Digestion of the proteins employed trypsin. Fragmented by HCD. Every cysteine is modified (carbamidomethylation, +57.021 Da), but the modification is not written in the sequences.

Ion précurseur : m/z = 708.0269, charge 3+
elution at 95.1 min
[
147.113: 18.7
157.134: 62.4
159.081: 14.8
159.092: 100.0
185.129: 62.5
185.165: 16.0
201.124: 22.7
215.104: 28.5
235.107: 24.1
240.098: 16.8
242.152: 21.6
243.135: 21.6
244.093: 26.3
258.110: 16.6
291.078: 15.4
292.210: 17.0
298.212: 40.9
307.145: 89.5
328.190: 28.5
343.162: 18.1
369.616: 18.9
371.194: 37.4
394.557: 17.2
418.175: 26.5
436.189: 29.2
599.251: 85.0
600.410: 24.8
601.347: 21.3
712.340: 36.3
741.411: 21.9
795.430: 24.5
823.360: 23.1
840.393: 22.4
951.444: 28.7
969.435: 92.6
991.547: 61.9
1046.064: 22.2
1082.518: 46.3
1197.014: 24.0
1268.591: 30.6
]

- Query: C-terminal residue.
  Lysine (K).

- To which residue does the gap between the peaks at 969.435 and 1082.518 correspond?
  With a residue mass of 113.084, leucine or isoleucine (L/I) matches the gap of 113.083.

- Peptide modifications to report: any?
  No, none.

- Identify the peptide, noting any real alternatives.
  {"ALIVDVDQWIEQLYECK": "99%"}

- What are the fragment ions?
    147.113 y1
  307.145 y2
  436.189 y3
  599.251 y4
  712.340 y5
  840.393 y6
  969.435 y7
  1082.518 y8
  1268.591 y9
  185.129 b2
  298.212 b3
  418.175 y3-18
  823.360 y6-17
  157.134 a2
  215.104 internal-VD
  240.098 internal-EQ-18
  242.152 internal-QL
  243.135 internal-IE
  244.093 internal-DQ
  258.110 internal-EQ
  328.190 internal-IVD
  343.162 internal-VDQ
  371.194 internal-IEQ
  159.092 immonium W

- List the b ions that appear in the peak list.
  b2 and b3.